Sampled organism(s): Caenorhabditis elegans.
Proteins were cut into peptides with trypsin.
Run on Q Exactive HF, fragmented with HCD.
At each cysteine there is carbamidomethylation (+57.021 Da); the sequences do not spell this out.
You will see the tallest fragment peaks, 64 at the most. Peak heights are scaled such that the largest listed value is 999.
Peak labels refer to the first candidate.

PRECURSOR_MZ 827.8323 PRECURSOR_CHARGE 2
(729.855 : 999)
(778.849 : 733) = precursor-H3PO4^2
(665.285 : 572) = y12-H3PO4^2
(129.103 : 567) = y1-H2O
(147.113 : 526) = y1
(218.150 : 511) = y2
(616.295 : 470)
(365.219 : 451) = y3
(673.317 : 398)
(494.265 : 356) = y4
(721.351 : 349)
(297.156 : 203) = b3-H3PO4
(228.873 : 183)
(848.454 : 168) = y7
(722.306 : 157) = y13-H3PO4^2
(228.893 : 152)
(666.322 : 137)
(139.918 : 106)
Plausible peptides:
- INS[Phospho]GGMS[Phospho]PEKEFAK (prob. 99%)
PTMs: phosphorylation on S3 and phosphorylation on S7; Theoretical neutral mass: 1653.6511 Da; Precursor mass error: -0.6 ppm; Protein match: AO13 ankyrin (unc-44, Q17343); Residues: 900-913; Order not shown by the fragments: I1-S7, P8-K10